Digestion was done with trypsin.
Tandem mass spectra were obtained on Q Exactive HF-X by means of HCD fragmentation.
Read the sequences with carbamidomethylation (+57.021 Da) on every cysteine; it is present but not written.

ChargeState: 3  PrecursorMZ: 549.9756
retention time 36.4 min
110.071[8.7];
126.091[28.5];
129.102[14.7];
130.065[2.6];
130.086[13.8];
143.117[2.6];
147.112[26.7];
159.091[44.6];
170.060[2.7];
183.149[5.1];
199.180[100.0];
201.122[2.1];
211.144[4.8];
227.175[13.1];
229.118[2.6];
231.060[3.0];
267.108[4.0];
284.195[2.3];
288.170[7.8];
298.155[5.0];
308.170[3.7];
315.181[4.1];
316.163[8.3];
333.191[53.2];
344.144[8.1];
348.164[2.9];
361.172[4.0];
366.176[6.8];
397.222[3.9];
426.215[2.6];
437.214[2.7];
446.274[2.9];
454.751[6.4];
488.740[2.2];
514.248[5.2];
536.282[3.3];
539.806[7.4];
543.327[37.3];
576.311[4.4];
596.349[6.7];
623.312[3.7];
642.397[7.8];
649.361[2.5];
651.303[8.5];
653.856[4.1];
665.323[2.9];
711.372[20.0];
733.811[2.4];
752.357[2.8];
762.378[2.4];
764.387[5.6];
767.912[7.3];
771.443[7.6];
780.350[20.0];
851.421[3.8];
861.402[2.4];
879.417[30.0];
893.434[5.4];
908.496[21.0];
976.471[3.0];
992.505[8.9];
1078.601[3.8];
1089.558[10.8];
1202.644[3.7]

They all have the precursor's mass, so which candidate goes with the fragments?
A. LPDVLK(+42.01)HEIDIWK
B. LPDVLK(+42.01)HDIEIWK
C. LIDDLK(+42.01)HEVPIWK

The peptide is LIDDLK(+42.01)HEVPIWK (C).

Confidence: 99%
Assigned peaks: 110.071 [immonium H], 126.091 [immonium K(ac)-NH3], 129.102 [y1-H2O], 130.086 [y1-NH3], 143.117 [immonium K(ac)], 147.112 [y1], 159.091 [immonium W], 183.149 [internal PI-CO], 199.180 [a2], 201.122 [internal ID-CO], 211.144 [internal PI], 227.175 [b2], 229.118 [internal ID], 231.060 [internal DD], 267.108 [internal HE], 284.195 [internal LK(+42.01)], 308.170 [internal K(+42.01)H], 315.181 [y2-H2O], 316.163 [y2-NH3], 333.191 [y2], 344.144 [internal IDD], 348.164 [internal HEV-H2O], 366.176 [internal HEV], 397.222 [internal PIW], 437.214 [internal K(+42.01)HE], 446.274 [y3], 454.751 [y7++], 514.248 [internal DDLK(+42.01)], 536.282 [internal DLK(+42.01)H], 539.806 [y8++], 543.327 [y4], 596.349 [y9++], 642.397 [y5], 649.361 [b11-H2O++], 653.856 [y10++], 711.372 [y11++], 767.912 [y12++], 771.443 [y6], 908.496 [y7], 1078.601 [y8], 1202.644 [b10]